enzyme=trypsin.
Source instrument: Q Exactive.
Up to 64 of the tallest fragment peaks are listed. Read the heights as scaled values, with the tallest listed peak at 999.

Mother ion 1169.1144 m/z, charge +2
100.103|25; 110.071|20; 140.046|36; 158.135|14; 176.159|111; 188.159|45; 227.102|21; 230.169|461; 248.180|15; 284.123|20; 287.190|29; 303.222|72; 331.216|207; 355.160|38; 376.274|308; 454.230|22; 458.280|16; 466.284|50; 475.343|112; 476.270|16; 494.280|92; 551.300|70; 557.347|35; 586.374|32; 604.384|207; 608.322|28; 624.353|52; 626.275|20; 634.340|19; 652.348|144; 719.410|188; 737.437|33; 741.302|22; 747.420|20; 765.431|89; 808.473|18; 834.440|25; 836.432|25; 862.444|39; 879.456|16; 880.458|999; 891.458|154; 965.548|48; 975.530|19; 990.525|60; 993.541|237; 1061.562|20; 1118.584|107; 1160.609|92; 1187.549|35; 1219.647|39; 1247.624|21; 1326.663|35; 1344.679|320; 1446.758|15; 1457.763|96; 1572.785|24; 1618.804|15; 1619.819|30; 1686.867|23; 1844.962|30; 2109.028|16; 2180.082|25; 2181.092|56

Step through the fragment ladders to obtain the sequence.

Precursor neutral mass is 2336.214 Da (m/z 1169.1144, charge state 2+).

Beginning at water plus a proton (19.018), read the y ions from the C-terminus:
y1 376.274: +357.256 = K(+229.16)
y2 475.343: +99.069 = V
y3 604.384: +129.041 = E
y4 719.410: +115.026 = D
y5 834.440: +115.030 = D
y6 891.458: +57.018 = G
y7 990.525: +99.067 = V
y8 1061.562: +71.037 = A
y9 1118.584: +57.022 = G
y10 1247.624: +129.040 = E
y11 1344.679: +97.055 = P
y12 1457.763: +113.084 = L/I
y13 1572.785: +115.022 = D
Difference between MH+ and the last y ion: 764.44 = an unresolved gap

b ions in order from the N-terminus, measured from a proton (1.007):
b1 331.216: +330.209 = T with the terminal +229.16
b2 494.280: +163.064 = Y
b3 551.300: +57.020 = G
b4 652.348: +101.048 = T
b5 765.431: +113.083 = L/I
b6 880.458: +115.027 = D
b7 993.541: +113.083 = L/I
b 1446.758: +453.217 = an unresolved gap
b 1618.804: +172.046 = possibly D + G

We match the spectrum to [+229.1629]-TYGTLDIPEGAVGDDEVK[+229.1629], calculated mass 2336.215 Da. The steps do not tell L from I, so the letters chosen there are not shown by the ladders.

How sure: 99%
Peak identities:
y1	376.274
y2	475.343
y3	604.384
y4	719.410
y5	834.440
y6	891.458
y7	990.525
y8	1061.562
y9	1118.584
y10	1247.624
y11	1344.679
y12	1457.763
y13	1572.785
b1	331.216
b2	494.280
b3	551.300
b4	652.348
b5	765.431
b6	880.458
b7	993.541
b12	1446.758
b14	1618.804
y3-H2O	586.374
y11-H2O	1326.663
b2-H2O	476.270
b4-H2O	634.340
b5-H2O	747.420
b6-H2O	862.444
b7-H2O	975.530
a1	303.222
a2	466.284
a4	624.353
a5	737.437
a7	965.548
internal-PE	227.102
internal-PEG	284.123
internal-PEGA	355.160
internal-PEGAV	454.230
cleaved tag	230.169